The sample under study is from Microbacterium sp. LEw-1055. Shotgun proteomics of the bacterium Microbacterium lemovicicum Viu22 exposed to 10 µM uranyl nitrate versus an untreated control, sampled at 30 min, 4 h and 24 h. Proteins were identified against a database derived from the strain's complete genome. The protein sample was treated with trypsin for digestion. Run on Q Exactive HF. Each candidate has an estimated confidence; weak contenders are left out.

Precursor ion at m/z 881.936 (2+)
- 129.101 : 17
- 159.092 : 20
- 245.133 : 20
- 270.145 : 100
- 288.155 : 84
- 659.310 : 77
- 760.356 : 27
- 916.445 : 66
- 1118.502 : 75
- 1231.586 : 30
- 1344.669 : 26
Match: SSLMLLSDGVTPSNEGR
How sure: 90%
Mods: none | Formula: C72H123N21O28S | Calculated monoisotopic mass: 1761.8567 Da | Bond coverage: 7 of 16 | Measured neutral mass: 1761.857 Da
Peak assignments:
LM internal: 245.13
b3-18: 270.15
b3: 288.16
y6: 659.31
y7: 760.36
y9: 916.45
y11: 1118.50
y12: 1231.59
y13: 1344.67